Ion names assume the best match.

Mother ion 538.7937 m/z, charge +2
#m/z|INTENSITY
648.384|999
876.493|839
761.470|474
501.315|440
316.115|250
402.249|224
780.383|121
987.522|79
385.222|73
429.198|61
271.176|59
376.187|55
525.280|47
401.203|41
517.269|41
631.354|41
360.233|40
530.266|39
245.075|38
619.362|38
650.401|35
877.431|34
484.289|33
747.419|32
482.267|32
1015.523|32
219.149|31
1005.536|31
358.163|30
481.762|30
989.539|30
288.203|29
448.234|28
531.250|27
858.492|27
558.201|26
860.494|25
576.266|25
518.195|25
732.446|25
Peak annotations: internal-ED = 245.075, y2-NH3 = 271.176, y2 = 288.203, b3 = 316.115, internal-EDL = 358.163, internal-DLF = 376.187, y3-NH3 = 385.222, a4 = 401.203, y3 = 402.249, b4 = 429.198, y4-NH3 = 484.289, y4 = 501.315, b5 = 576.266, y5-NH3 = 631.354, y5 = 648.384, y6 = 761.470, y7-H2O = 858.492, y7 = 876.493, y8-H2O = 987.522, y8 = 1005.536
Best hit: AEDLFVNIR
Assignment confidence: 99%
Calculated monoisotopic mass: 1075.5662 Da | Intensity explained: 84% | Protein: Nck-associated protein 1 (NCKAP1, Q9Y2A7) | Neutral mass: 1075.573 Da | Specificity: one end was not made by the enzyme

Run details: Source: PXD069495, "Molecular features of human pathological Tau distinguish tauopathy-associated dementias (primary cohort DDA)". The sample originates from Homo sapiens. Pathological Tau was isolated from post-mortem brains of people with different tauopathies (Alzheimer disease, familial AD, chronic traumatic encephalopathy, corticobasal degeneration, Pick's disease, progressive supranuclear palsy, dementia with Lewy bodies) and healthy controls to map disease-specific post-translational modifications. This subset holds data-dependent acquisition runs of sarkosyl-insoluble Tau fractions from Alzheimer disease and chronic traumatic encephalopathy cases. The peptides result from digestion with trypsin. The instrument used was timsTOF Pro.